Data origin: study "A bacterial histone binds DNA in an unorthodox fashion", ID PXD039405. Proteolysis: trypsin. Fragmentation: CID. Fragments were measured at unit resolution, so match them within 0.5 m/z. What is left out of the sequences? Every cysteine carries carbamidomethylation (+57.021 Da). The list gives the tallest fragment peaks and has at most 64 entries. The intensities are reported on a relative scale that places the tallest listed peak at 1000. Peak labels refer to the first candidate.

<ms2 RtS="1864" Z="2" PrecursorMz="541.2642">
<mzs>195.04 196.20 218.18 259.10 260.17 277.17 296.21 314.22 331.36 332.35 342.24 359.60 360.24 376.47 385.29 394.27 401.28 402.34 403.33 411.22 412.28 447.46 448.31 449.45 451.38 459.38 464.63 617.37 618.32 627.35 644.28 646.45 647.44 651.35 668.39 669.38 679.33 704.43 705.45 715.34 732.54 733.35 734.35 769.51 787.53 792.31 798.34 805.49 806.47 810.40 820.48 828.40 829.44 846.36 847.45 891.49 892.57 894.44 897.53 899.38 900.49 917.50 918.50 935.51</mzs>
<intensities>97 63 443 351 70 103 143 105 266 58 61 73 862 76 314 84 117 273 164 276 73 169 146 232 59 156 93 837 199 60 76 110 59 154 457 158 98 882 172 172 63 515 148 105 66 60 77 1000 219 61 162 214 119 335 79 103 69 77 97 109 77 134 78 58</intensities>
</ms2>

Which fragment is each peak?
218.18,y2 +AK
331.36,y3 +I
402.34,y4 +A
617.37,y6 +TN
704.43,y7 +S
805.49,y8 +T
277.17,b2 +EM[Oxidation]
314.22,y3-NH3
385.29,y4-NH3
787.53,y8-H2O
259.10,b2-H2O
360.24,b3-H2O
733.35,b7-H2O
846.36,b8-H2O
917.50,b9-H2O
618.32,y6 iso1
705.45,y7 iso1
806.47,y8 iso1

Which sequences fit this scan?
{"EM[Oxidation]TSTNAIAK": 0.99}

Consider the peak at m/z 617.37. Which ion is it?
The ion observed at m/z 617.37 is y6. It represents the last 6 residues (TNAIAK), charge 1+.

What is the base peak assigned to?
m/z 805.49 is assigned as y8, that is, the last 8 residues (TSTNAIAK), charge 1+.

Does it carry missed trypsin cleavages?
None were missed.

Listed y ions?
y2, y3, y4, y6, y7 and y8.